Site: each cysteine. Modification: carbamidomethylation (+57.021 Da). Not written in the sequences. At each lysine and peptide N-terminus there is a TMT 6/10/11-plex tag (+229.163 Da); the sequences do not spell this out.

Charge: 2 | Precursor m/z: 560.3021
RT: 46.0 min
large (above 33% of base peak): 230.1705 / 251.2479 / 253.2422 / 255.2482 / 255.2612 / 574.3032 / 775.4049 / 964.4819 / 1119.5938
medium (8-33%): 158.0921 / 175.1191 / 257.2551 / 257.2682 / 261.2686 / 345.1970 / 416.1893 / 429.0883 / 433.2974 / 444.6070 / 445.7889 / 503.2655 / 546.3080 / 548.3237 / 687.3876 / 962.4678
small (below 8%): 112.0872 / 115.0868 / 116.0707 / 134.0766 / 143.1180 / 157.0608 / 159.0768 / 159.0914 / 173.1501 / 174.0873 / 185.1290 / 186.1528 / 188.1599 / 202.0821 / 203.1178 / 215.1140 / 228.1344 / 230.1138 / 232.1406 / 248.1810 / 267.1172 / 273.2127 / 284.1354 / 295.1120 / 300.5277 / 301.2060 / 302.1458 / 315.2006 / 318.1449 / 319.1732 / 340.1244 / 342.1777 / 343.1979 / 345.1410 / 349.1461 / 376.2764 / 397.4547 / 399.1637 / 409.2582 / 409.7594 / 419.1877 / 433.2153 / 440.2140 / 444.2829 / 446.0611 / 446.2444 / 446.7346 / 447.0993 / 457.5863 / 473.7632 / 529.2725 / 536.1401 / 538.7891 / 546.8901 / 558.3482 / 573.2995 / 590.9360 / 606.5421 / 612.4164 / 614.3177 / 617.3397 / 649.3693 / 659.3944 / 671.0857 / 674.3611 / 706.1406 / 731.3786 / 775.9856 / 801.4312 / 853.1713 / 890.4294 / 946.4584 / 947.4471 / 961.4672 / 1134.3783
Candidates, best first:
1) DTGALNSGR	0.99
Modified residues: only the fixed ones
Calculated mass: 1118.5883 Da
Precursor error: +1.2 ppm
Share of listed intensity explained: 36%
Backbone bonds with an ion: 8 of 8
Observed mass: 1118.590 Da
Residues the ladder does not order: none
Assigned peaks: y1+ = 175.1191; y2+ = 232.1406; y3+ = 319.1732; y4+ = 433.2153; y6+ = 617.3397; y7+ = 674.3611; y8+ = 775.4049; b1+ = 345.1970; b2+ = 446.2444; b3+ = 503.2655; b4+ = 574.3032; b5+ = 687.3876; b6+ = 801.4312; y1-NH3+ = 158.0921; y2-NH3+ = 215.1140; y3-NH3+ = 302.1458; y4-NH3+ = 416.1893; y5-NH3+ = 529.2725; a4+ = 546.3080; a5+ = 659.3944; p+ = 1119.5938; int(TGA) = 230.1138; int(TGAL) = 343.1979; immonium R-NH3 = 112.0872; intact tag = 230.1705

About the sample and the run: The sample material stems from Cyprinodon variegatus. Conditions of this sample: run type: fraction series; material: liver; sex: male; TMT mix: 5 ethinyl estradiol 100 ng/L pools and 5 solvent control (DMSO) pools; time: 7 days exposure. Proteins were cut into peptides with trypsin. These spectra were measured on LTQ Orbitrap Elite.